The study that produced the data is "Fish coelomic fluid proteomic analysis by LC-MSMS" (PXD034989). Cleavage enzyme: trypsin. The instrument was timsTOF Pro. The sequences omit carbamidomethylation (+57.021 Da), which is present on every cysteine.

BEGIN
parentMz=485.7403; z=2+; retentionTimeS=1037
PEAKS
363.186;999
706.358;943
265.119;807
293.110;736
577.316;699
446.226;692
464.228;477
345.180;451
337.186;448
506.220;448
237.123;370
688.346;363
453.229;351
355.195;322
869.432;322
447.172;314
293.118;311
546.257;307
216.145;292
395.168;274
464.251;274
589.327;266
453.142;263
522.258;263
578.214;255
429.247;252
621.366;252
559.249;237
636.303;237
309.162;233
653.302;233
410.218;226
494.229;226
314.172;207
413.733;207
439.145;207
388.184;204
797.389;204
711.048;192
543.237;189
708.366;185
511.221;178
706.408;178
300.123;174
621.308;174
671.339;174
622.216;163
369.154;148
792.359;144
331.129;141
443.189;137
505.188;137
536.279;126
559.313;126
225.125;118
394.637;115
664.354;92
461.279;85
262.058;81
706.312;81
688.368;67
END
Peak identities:
237.123,a2
265.119,b2
345.180,y3-H2O
363.186,y3
446.226,y4-H2O
464.228,y4
559.313,y5-H2O
577.316,y5
688.346,y6-H2O
706.358,y6
869.432,y7
Proposed peptide: TYELTTDK
ID confidence: high, 98%
Molecular formula: C42H67N9O17 | Calculated monoisotopic mass: 969.4655 Da